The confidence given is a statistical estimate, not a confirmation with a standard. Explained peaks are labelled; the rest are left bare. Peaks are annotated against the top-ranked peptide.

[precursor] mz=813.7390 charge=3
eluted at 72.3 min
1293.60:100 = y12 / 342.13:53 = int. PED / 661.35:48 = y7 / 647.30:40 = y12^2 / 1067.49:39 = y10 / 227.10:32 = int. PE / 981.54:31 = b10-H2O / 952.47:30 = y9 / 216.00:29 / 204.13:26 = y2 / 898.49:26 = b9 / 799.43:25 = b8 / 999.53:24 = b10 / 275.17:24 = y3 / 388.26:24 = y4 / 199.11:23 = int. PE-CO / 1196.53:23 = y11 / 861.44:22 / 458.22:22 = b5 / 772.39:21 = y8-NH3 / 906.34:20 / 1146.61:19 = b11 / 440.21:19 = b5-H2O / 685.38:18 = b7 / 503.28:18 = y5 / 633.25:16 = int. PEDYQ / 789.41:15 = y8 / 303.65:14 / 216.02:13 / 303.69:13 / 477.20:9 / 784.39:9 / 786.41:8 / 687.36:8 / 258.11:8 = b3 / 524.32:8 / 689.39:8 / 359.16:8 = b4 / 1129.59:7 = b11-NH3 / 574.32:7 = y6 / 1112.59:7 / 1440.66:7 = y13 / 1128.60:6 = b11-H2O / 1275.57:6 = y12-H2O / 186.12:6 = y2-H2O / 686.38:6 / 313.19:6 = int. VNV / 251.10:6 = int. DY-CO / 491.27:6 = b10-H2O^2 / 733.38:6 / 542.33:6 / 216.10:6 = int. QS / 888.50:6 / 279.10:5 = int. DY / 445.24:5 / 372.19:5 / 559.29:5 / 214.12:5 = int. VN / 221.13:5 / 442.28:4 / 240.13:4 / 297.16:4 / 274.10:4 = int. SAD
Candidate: AGETVKVNVTFPEDYQSADLAGK
Chance of being right: 0.99
Modifications: none; Monoisotopic mass: 2438.1965 Da; Intensity explained: 78%; Backbone bonds with an ion: 18 of 22; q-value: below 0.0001; Source protein: Trigger factor (tig, Q8CWZ6)

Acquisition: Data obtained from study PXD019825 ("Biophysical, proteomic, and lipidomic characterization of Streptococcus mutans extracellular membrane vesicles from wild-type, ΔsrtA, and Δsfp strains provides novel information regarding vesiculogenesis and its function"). Taxonomy: Streptococcus mutans serotype C. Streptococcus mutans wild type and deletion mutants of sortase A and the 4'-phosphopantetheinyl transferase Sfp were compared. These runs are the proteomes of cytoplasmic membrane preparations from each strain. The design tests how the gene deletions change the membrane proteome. Experimental condition: material: cytoplasmic membrane; medium: Terleckyj defined medium; genotype: wild type. The protease here was trypsin. Instrument of acquisition: Q Exactive HF.